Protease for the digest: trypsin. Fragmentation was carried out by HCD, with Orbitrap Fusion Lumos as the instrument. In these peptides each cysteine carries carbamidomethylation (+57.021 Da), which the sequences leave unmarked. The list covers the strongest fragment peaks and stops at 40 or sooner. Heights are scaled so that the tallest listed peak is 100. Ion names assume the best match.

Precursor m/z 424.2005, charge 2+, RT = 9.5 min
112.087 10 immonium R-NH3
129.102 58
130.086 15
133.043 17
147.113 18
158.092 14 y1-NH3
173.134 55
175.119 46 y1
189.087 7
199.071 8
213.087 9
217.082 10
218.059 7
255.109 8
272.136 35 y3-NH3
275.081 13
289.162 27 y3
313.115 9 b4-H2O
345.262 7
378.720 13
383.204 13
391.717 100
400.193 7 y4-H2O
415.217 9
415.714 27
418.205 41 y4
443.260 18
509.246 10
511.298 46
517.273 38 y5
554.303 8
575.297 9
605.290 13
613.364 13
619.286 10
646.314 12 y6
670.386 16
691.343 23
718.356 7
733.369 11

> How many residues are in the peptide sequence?
Number of residues: 9.

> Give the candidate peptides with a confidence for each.
GGSEVEGGR
Chance of being right: 0.99
Other contenders: none close

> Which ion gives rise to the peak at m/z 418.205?
Peak m/z 418.205 -> y4: the last 4 residues (EGGR), charge 1+.

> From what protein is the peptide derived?
CLIP-associating protein 1 (CLASP1, Q7Z460), residues 1230 to 1238.

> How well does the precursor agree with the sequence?
Theoretical m/z 424.1989; mass error +3.9 ppm.